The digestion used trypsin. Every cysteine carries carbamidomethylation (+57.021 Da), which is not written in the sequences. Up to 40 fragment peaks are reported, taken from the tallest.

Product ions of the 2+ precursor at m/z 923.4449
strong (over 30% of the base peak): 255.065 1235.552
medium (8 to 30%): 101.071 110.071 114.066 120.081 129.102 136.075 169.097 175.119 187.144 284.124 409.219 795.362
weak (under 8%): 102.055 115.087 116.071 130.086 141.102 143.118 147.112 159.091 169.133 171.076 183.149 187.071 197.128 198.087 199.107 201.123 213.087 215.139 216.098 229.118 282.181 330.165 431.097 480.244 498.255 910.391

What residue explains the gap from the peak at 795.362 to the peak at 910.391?
The separation is 115.029, consistent with aspartate (D) at residue mass 115.027.

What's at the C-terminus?
Arginine (R)

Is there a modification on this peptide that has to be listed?
Nope.

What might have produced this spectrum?
#1 TIDPALPVEDAAEDYAR	secure

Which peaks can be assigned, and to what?
1235.55 is y11 | 284.12 is internal DPA | 187.14 is a2 | 136.08 is immonium Y | 175.12 is y1 | 409.22 is y3 | 795.36 is y7 | 215.14 is b2 | 330.17 is b3 | 282.18 is internal PAL | 197.13 is b2-H2O | 102.06 is immonium E | 498.26 is b5 | 480.24 is b5-H2O | 910.39 is y8

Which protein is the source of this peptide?
6-phosphogluconolactonase (Pgls, P85971), residues 112 to 128 (other genes whose proteins hold it: 1).

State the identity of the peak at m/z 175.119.
You are looking at y1 at m/z 175.119, which corresponds to the last residue (R), charge 1+.

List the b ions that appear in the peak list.
b2, b3 and b5.

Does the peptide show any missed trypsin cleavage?
No missed cleavages.